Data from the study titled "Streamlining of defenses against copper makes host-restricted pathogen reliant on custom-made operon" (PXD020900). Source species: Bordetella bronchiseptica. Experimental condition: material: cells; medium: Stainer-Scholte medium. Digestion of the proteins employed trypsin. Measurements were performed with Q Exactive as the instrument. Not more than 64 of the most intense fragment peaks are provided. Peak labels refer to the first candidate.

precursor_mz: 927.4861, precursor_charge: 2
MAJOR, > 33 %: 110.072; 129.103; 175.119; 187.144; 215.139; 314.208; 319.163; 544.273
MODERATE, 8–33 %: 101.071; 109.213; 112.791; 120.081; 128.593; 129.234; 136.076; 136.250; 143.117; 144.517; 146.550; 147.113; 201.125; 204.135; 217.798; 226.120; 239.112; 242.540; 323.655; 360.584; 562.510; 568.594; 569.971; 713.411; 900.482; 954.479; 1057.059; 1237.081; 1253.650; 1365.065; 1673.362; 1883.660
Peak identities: 215.139 -> b2; 544.273 -> y5; 187.144 -> a2; 129.103 -> y1-H2O; 319.163 -> y3; 314.208 -> b3; 110.072 -> H immonium; 204.135 -> y2; 900.482 -> y9; 147.113 -> y1; 101.071 -> Q immonium; 201.125 -> internal-IS; 226.120 -> internal-PQ
Putative IDs:
  TLVISSTHDLAATPQDGK | high
Formula: C79H132N22O29 | Theoretical neutral mass: 1852.9531 Da | Precursor error: +2.5 ppm | Share of listed intensity explained: 53% | Bonds covered: 7 of 17 | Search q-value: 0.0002 | From protein: 3-oxoadipate enol-lactonase (pcaD, A0ABR4RKF4) | Position in protein: 204-221